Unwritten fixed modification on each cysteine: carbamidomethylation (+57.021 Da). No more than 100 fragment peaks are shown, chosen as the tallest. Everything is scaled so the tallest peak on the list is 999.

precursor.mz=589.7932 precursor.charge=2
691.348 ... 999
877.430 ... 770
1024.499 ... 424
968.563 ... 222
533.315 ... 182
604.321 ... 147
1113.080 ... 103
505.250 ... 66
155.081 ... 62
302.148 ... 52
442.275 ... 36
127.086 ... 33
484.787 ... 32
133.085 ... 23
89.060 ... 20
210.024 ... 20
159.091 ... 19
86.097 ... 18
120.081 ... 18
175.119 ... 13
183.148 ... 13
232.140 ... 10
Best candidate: GPFWSVCLGR - secure
Mods: only the fixed ones | Chemical formula: C54H79N15O13S | Explained intensity: 80% | Cleavages seen: 7 of 9 | Observed mass: 1177.572 Da | Order taken from the database: G1-P2, C7-L8
Fragment matches:
immonium L/I: 86.097
immonium F: 120.081
a2+: 127.086
b2+: 155.081
immonium W: 159.091
y1+: 175.119
y2+: 232.140
b3+: 302.148
y4+: 505.250
y5+: 604.321
y6+: 691.348
y7+: 877.430
y8+: 1024.499

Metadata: Enzymatic digestion was performed using trypsin. The measurements were made on Q Exactive.